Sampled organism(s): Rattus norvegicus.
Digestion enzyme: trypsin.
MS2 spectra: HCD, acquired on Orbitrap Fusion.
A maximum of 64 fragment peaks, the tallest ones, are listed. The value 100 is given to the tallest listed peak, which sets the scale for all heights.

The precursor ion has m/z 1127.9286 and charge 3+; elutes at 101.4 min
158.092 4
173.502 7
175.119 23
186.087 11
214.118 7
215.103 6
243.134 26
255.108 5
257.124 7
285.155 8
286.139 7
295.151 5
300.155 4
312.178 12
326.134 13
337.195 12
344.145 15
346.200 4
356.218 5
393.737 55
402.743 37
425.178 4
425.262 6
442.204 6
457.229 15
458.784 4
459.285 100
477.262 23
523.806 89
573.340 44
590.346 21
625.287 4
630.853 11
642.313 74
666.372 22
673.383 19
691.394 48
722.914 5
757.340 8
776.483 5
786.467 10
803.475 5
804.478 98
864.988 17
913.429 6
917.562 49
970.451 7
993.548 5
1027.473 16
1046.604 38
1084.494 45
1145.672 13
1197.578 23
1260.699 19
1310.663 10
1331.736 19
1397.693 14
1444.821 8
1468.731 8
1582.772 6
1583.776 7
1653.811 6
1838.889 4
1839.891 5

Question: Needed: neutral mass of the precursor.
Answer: Neutral mass: 3380.764 Da; formula: (m/z − 1.00728) × 3.

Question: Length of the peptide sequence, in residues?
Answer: 31 amino acid residues.

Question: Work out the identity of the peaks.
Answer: 804.478 = b5; 642.313 = y5; 917.562 = b6; 691.394 = b4; 1084.494 = y11; 1046.604 = b7; 243.134 = internal LE; 477.262 = b2; 1197.578 = y12; 175.119 = y1; 590.346 = b3; 673.383 = b4-H2O; 1260.699 = b9; 1331.736 = b10; 1027.473 = y10; 344.145 = internal EVD; 457.229 = internal LEVD; 1397.693 = y14; 326.134 = internal EVD-H2O; 1145.672 = b8; 312.178 = y2; 186.087 = internal NA; 1310.663 = y13; 786.467 = b5-H2O; 285.155 = internal VNA; 757.340 = y6; 1468.731 = y15; 1444.821 = b11; 970.451 = y9; 257.124 = internal NAA; 286.139 = internal VDA; 1583.776 = y16 isotope; 214.118 = internal VN; 1582.772 = y16; 1653.811 = y17; 913.429 = y8; 215.103 = internal VD; 425.262 = y3; 1839.891 = y19 isotope; 356.218 = internal LLE; 776.483 = a5; 295.151 = y2-NH3; 158.092 = y1-NH3; 1838.889 = y19; 300.155 = internal DAI; 625.287 = y5-NH3

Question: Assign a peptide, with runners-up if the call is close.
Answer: (tmtpro)-GDITLLEVDAIVNAANASLLGGGGVDGC(cam)IHR
P(correct): 99%
Alternatives: none close